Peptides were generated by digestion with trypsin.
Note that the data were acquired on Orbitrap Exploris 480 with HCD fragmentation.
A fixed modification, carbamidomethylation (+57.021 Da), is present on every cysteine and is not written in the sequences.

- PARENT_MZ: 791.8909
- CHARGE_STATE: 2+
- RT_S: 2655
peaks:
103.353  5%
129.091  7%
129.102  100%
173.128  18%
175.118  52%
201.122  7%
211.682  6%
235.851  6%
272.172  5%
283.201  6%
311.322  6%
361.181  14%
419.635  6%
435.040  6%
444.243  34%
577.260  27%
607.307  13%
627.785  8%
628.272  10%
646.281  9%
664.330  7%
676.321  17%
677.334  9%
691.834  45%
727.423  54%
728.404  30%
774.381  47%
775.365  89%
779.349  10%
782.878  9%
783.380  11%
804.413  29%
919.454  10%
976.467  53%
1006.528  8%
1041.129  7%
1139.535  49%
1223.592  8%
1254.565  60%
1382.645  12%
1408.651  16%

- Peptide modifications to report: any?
  No, nothing to report.

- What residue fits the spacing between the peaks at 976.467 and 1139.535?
  The gap amounts to 163.068; the matching residue is tyrosine (Y) at residue mass 163.063.

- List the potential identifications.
  SLKDYGDKVSEADR [99%]

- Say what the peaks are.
  173.128 (a2) | 175.118 (y1) | 201.122 (b2) | 361.181 (y3) | 444.243 (b4) | 577.260 (y5) | 607.307 (b5) | 627.785 (y11^2) | 664.330 (b6) | 676.321 (y6) | 691.834 (y12^2) | 779.349 (b7) | 782.878 (p-H2O^2) | 783.380 (p-NH3^2) | 804.413 (y7) | 919.454 (y8) | 976.467 (y9) | 1006.528 (b9) | 1139.535 (y10) | 1254.565 (y11) | 1382.645 (y12) | 1408.651 (b13)

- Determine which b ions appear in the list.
  b2, b4, b5, b6, b7, b9 and b13.

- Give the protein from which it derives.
  Chaperone protein DnaK (dnaK, Q1MN11, Rhizobium johnstonii), residues 544 to 557; number of other genes with the same peptide: 2.

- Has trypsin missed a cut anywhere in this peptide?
  2, namely after K3 and K8.